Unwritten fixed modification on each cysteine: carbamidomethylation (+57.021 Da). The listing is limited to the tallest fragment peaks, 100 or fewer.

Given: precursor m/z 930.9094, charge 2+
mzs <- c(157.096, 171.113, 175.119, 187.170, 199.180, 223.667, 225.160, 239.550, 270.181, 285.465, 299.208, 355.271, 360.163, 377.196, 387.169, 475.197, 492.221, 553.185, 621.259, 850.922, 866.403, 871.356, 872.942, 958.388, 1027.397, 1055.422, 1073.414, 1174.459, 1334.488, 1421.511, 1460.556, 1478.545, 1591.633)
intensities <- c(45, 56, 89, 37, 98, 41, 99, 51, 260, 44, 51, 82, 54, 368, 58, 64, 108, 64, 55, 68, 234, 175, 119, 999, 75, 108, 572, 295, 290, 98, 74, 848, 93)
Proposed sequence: VGLIGSCTN[+0.9840]SSYEDMAR
Est. probability: 99%
Mods: deamidation on N9
Precursor error: +0.7 ppm
Explained intensity: 81%
Bond coverage: 13 of 16
Source protein: aconitate hydratase (g.37025, A0A1B6G2I2)
Precursor neutral mass: 1859.804 Da
Annotation: 157.10 [b(2)]; 171.11 [int GL]; 175.12 [y(1)]; 270.18 [b(3)]; 360.16 [y(3)-17]; 377.20 [y(3)]; 475.20 [y(4)-17]; 492.22 [y(4)]; 621.26 [y(5)]; 871.36 [y(7)]; 958.39 [y(8)]; 1055.42 [y(9)-18]; 1073.41 [y(9)]; 1174.46 [y(10)]; 1334.49 [y(11)]; 1421.51 [y(12)]; 1460.56 [y(13)-18]; 1478.55 [y(13)]; 1591.63 [y(14)]

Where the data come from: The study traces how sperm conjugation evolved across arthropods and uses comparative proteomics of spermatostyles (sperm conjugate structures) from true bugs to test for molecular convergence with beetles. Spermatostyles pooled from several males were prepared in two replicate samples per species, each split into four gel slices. Experimental condition: organism: Cuerna striata; material: spermatostyles (pooled from several males); extract: SDS-PAGE gel slice, in-gel tryptic digest; fraction: gel slice 3. The protease here was trypsin. The measurements were made on Orbitrap Fusion Lumos.